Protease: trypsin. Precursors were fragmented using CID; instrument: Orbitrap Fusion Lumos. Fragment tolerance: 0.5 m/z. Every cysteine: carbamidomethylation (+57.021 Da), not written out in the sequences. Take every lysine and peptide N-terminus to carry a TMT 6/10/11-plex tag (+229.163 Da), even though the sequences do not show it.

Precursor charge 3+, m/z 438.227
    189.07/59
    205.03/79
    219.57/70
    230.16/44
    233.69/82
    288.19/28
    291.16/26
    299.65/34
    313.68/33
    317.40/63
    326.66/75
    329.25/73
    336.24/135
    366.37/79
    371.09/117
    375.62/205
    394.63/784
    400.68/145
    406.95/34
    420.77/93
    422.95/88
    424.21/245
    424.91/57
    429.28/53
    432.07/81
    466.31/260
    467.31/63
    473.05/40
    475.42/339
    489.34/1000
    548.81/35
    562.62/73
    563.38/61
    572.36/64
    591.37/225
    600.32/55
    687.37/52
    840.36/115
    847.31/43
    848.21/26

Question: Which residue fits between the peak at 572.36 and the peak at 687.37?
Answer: Gap: 115.01 | Match: aspartate (D) | Residue mass: 115.03

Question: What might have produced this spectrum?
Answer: VHCDVHFGL [firm]

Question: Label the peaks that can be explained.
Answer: 189.07: y2 | 336.24: y3 | 572.36: y5 | 687.37: y6 | 847.31: y7 | 424.21: y7^2+ | 329.25: b1 | 466.31: b2 | 233.69: b2^2+ | 313.68: b3^2+ | 371.09: b4^2+ | 840.36: b5 | 420.77: b5^2+ | 489.34: b6^2+ | 375.62: b7^3+ | 591.37: b8^2+ | 394.63: b8^3+ | 467.31: b2 13C | 848.21: y7 13C

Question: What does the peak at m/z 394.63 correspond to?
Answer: The ion b8^3+ accounts for m/z 394.63: the first 8 residues (VHCDVHFG), charge 3+.

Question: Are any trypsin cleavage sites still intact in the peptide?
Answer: No, none.

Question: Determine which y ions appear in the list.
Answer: y2, y3, y5, y6 and y7.

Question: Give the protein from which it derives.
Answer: Mucin-5B (MUC5B, Q9HC84), residues 1566 to 1574.